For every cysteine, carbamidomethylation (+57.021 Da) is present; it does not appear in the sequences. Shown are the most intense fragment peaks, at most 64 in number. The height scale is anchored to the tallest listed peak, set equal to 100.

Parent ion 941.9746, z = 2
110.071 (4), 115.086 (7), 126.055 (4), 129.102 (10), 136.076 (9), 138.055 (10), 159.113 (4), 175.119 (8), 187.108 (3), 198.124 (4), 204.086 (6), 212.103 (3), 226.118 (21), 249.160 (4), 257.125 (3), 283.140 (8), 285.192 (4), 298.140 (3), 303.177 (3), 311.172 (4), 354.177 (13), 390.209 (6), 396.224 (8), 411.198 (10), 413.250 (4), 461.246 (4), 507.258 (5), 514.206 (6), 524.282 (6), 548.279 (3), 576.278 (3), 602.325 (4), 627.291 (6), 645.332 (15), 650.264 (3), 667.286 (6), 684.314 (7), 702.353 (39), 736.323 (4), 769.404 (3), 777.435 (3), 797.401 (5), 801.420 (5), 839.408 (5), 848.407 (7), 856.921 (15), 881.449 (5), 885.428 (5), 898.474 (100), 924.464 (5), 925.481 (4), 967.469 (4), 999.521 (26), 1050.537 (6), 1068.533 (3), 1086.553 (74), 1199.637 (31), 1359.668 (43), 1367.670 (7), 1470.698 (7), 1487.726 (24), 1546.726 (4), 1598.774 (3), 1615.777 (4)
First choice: IGPQQCISTPVGPSASQR (confidence 0.99)
Formula: C78H131N25O27S
Calculated monoisotopic mass: 1881.9367 Da
Mass error: -1.1 ppm
Share of listed intensity explained: 81%
Backbone bonds with an ion: 17 of 17
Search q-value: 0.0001
Protein: RAB2B, member RAS onco family (RAB2B, E1BC58)
Organism: Bos taurus
Residues the ladder does not order: none
Interpreted peaks:
- y9, 898.474
- y11, 1086.553
- y13, 1359.668
- y7, 702.353
- y12, 1199.637
- y10, 999.521
- y14, 1487.726
- internal PQ, 226.118
- y16^2+, 856.921
- y6, 645.332
- internal PQQ, 354.177
- internal GPQQ, 411.198
- b4, 396.224
- y1, 175.119
- internal GPQ, 283.140
- b6, 684.314
- y16-NH3^2+, 848.407
- y14-NH3, 1470.698
- b6-NH3, 667.286
- internal PQQCI, 627.291
- y3, 390.209
- internal PQQC, 514.206
- b5, 524.282
- b7, 797.401
- y9-NH3, 881.449
- y17^2+, 885.428
- y8, 801.420
- b5-NH3, 507.258
- y15, 1615.777
- b9-H2O, 967.469
- internal PQ-CO, 198.124
- y4, 461.246
- y11-H2O, 1068.533
- a7, 769.404
- internal QQ, 257.125
- y5, 548.279
- y2, 303.177

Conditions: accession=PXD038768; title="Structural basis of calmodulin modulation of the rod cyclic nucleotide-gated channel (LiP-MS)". The sample under study is from Bos taurus. Limited proteolysis coupled to mass spectrometry (LiP-MS) was used to map structural changes in the rod cyclic nucleotide-gated channel when it binds calmodulin, directly in native bovine rod outer segment membranes. Membrane suspensions were incubated with increasing amounts of calmodulin (0-3 ug) and briefly digested with proteinase K (LiP), or mock-treated with water as trypsin-only controls, in quadruplicates. Conditions of this sample: material: rod outer segment membranes. Digest: trypsin. The peptide ions were fragmented by HCD; the mass spectrometer was Orbitrap Exploris 480.